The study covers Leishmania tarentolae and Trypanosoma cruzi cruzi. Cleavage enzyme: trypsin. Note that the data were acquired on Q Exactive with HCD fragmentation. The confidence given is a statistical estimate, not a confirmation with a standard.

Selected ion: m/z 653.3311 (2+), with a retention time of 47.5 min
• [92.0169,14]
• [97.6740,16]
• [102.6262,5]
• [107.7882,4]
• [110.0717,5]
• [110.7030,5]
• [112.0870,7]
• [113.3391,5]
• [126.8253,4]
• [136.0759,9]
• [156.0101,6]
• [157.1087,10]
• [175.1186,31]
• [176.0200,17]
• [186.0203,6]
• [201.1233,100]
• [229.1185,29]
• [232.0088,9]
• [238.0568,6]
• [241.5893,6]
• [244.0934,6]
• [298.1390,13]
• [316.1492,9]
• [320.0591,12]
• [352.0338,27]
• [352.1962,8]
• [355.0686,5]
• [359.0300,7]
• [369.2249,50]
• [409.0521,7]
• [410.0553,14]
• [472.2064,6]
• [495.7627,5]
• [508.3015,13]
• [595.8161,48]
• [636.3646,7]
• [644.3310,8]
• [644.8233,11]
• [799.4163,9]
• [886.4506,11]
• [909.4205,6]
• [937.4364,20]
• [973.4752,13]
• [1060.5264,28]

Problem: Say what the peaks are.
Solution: 175.12 is y1 +R, 369.22 is y3 +PP, 495.76 is y8²⁺, 595.82 is y10²⁺ +IS, 229.12 is b2 +DI, 316.15 is b3 +S, 937.44 is b8, 157.11 is y1-H2O, 352.20 is y3-NH3, 508.30 is y4-NH3, 636.36 is y5-NH3, 799.42 is y6-NH3, 886.45 is y7-NH3, 973.48 is y8-NH3, 1060.53 is y9-NH3, 298.14 is b3-H2O, 472.21 is b5-H2O, 201.12 is a2, 644.33 is precursor-H2O²⁺, 644.82 is precursor-NH3²⁺, 112.09 is imm. R-NH3, 136.08 is imm. Y

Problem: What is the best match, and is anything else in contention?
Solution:
1. DISSSYQRPPR (confidence 0.99)

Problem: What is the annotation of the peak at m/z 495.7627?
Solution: m/z 495.7627 is due to y8²⁺, that is, the last 8 residues (SSYQRPPR), charge 2+.

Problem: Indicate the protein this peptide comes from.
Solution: tRNA/rRNA methyltransferase SpoU type domain-containing protein (LtaPh_3529100, A0A640KZ34, Leishmania tarentolae), residues 685 to 695.

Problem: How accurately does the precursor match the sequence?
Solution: Calculation gives m/z 653.3309, hence an error of +0.3 ppm.